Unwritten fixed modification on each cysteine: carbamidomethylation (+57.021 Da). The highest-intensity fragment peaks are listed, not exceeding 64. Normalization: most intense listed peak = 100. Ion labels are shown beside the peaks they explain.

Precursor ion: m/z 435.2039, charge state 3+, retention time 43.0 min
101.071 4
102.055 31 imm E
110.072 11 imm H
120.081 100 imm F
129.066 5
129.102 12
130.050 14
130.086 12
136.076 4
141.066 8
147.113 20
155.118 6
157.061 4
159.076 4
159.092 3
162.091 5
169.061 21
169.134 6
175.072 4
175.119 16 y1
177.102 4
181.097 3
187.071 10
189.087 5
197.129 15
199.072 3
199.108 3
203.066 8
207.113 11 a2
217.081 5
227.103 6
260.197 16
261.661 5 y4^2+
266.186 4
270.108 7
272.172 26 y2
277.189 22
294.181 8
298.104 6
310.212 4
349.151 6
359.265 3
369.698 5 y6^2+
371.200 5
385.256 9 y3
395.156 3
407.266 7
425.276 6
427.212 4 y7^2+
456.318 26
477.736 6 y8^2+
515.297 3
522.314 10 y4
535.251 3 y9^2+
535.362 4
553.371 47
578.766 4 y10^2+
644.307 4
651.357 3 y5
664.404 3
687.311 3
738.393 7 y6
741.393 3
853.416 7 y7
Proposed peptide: FSDTDSEHIPR [99%]
Elemental formula: C55H82N16O21; Theoretical neutral mass: 1302.5840 Da; Precursor error: +4.5 ppm; Intensity explained: 40%; Backbone bonds with an ion: 10 of 10; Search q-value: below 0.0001; Neutral mass: 1302.590 Da; Residues the ladder does not order: none

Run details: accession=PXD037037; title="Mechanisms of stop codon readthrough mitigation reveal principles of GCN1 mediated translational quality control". The study covers Caenorhabditis elegans and Homo sapiens. Protease for the digest: trypsin. Fragment spectra were generated by HCD and measured on Q Exactive HF.